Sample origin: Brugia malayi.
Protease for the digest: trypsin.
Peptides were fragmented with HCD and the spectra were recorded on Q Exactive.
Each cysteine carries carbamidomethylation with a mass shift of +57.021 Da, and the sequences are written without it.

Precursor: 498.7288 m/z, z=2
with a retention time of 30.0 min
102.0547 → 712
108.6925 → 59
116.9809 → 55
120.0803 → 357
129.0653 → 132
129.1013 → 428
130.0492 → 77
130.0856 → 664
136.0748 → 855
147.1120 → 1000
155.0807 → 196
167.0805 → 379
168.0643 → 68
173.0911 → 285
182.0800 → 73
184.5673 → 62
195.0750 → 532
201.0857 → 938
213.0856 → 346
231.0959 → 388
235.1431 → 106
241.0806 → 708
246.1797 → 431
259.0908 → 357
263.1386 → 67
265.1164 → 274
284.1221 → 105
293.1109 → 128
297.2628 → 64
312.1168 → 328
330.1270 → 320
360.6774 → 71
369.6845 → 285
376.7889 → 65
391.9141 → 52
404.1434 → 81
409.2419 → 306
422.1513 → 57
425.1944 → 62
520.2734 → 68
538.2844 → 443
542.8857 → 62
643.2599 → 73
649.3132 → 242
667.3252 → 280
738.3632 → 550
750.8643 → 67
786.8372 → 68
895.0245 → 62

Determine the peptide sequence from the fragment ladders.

The 2+ precursor ion, m/z 498.7288, has neutral mass 995.443 Da.

Take water plus a proton (19.018) as the start and read the y series from the C-terminus:
y1 147.1120: +128.0942 = K
y2 246.1797: +99.0677 = V
y3 409.2419: +163.0622 = Y
y4 538.2844: +129.0425 = E
y5 667.3252: +129.0408 = E
y6 738.3632: +71.0380 = A
Beyond the last y ion, up to the whole peptide (MH+): 258.09 = perhaps E + E

b ladder, read from the N-terminal end, beginning with a proton (1.007):
b2 259.0908: +258.0835 = perhaps E + E
b3 330.1270: +71.0362 = A

Combined: [258.0835]AEEYVK. These steps give only the mass of each gap.

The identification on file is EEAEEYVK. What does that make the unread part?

258.0835: EE, 258.085 by calculation
Peptide mass: 995.445 Da (calculated).

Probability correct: 99%
Matched peaks: y1 (147.1120) | y2 (246.1797) | y3 (409.2419) | y4 (538.2844) | y5 (667.3252) | y6 (738.3632) | y6^2+ (369.6845) | b2 (259.0908) | b3 (330.1270) | y1-H2O (129.1013) | y1-NH3 (130.0856) | y4-H2O (520.2734) | y5-H2O (649.3132) | y6-H2O^2+ (360.6774) | b2-H2O (241.0806) | b3-H2O (312.1168) | a1 (102.0547) | a2 (231.0959) | int(EA-CO) (173.0911) | int(EA) (201.0857) | int(YV-CO) (235.1431) | int(YV) (263.1386) | int(EY-CO) (265.1164) | int(EY) (293.1109) | int(EEY-H2O) (404.1434) | int(EEY) (422.1513) | imm Y (136.0748)